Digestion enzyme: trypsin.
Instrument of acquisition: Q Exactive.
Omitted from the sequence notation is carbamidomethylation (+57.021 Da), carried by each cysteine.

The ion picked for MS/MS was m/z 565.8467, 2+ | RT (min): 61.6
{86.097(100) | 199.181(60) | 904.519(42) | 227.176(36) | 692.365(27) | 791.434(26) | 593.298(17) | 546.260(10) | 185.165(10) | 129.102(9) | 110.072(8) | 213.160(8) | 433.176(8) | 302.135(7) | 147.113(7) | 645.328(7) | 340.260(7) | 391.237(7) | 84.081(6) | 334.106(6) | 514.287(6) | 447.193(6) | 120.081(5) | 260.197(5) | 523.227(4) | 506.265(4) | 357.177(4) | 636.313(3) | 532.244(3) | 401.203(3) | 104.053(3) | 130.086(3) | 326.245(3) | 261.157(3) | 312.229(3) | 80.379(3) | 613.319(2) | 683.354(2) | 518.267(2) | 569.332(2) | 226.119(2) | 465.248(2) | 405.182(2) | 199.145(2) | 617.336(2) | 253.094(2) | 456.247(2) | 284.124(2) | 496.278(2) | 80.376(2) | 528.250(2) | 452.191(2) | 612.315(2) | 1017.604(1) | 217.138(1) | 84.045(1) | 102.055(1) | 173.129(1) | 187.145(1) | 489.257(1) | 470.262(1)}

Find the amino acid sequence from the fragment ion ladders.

The precursor appears at m/z 565.8467 with charge 2+; its neutral mass is 1129.679 Da.

The y series goes from the C-terminus, and its starting value is water plus a proton (19.018):
y1 147.113: +128.095 = K
y2 260.197: +113.084 = L/I
y3 391.237: +131.040 = M
y4 506.265: +115.028 = D
y5 593.298: +87.033 = S
y6 692.365: +99.067 = V
y7 791.434: +99.069 = V
y8 904.519: +113.085 = L/I
y9 1017.604: +113.085 = L/I
Step from the final y ion to the whole peptide (MH+): 113.08 = L/I

From a start of one proton (1.007), the b ions read from the N-terminal end:
b2 227.176: +226.169 = perhaps L/I + L/I
b3 340.260: +113.084 = L/I

Matched to IILVVSDMIK, 1129.678 Da calc. The ladders do not distinguish L from I.

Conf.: 99%
Peak identities: imm. K-NH3 84.081 | imm. L/I 86.097 | imm. M 104.053 | y1-H2O+ 129.102 | y1-NH3+ 130.086 | y1+ 147.113 | internal LV-CO 185.165 | internal VV 199.145 | a2+ 199.181 | internal LV 213.160 | b2+ 227.176 | y2+ 260.197 | internal VSD-H2O 284.124 | internal VSD 302.135 | internal LVV 312.229 | internal ILV 326.245 | internal SDM 334.106 | b3+ 340.260 | y3+ 391.237 | internal VVSD 401.203 | internal VSDM 433.176 | internal SDMI 447.193 | y4+ 506.265 | y5+ 593.298 | y6+ 692.365 | y7+ 791.434 | y8+ 904.519 | y9+ 1017.604
Likely also present: IINEPTAASLAFGFNK (3+), giving y2+ 261.157 | y4+ 465.248 | b4+ 470.262 | y5+ 612.315 | y6+ 683.354